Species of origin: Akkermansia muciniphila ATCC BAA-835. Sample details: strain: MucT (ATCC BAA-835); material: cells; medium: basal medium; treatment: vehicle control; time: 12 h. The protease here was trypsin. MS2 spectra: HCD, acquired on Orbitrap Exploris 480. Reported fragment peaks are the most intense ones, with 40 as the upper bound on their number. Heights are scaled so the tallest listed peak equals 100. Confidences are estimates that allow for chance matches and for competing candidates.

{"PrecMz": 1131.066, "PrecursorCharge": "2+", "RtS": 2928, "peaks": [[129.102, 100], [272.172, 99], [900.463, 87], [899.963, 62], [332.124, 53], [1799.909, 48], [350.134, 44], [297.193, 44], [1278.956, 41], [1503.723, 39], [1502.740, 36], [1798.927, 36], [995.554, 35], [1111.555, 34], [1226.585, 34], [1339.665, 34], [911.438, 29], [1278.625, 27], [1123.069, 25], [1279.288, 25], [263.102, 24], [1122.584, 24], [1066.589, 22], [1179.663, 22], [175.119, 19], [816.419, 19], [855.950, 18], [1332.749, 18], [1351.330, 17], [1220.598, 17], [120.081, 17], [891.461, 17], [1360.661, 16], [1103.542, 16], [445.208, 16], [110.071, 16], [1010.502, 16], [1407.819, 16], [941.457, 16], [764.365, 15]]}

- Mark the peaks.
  {"900.463": "y15^2 iso1", "899.963": "y15^2", "332.124": "b3-18", "350.134": "b3", "297.193": "internal PAK", "1502.740": "y12", "1798.927": "y15", "1111.555": "y9", "1226.585": "y10", "1339.665": "y11", "911.438": "y7", "263.102": "b2", "175.119": "y1", "120.081": "immonium F", "891.461": "y15-17^2", "445.208": "b4-18", "1010.502": "y8", "764.365": "y6"}

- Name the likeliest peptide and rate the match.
  DFSIPAKYLDTVFFAEQNR
Estimated confidence: confident, 99%